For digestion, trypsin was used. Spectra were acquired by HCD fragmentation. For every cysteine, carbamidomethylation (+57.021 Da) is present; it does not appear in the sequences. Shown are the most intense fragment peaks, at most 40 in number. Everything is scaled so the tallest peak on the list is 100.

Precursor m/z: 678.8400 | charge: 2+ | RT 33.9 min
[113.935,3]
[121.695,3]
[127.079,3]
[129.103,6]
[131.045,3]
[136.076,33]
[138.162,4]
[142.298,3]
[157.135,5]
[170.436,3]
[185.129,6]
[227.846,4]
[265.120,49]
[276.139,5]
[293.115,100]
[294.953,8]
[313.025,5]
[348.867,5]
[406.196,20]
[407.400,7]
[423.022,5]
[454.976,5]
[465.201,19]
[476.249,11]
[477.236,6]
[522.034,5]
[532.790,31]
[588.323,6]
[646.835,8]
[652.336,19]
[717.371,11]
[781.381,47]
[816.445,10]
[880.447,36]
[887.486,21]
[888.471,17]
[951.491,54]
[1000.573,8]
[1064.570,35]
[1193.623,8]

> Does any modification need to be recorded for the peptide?
Reportable modification: yes; oxidation on M9.

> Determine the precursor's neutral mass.
1355.665 Da, where the mass equals 2 times (m/z − 1.00728).

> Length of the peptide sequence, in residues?
The peptide has 11 residues.

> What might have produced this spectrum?
YEIAVETEM[+15.9949]KK
Certainty: good, 90%

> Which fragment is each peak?
129.103	y(1)-H2O+
136.076	immonium Y
157.135	int(IA-CO)
185.129	int(IA)
265.120	a(2)+
276.139	int(M[+15.9949]K)
293.115	b(2)+
406.196	b(3)+
476.249	y(8)++
477.236	b(4)+
532.790	y(9)++
652.336	y(5)+
781.381	y(6)+
816.445	y(7)-CH4SO+
880.447	y(7)+
887.486	y(8)-CH4SO+
951.491	y(8)+
1000.573	y(9)-CH4SO+
1064.570	y(9)+
1193.623	y(10)+

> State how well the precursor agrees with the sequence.
The calculated value is m/z 678.8394, and the resulting error is +0.9 ppm.

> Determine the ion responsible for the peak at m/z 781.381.
m/z 781.381 is labelled y(6)+, which refers to the last 6 residues (ETEMKK), charge 1+.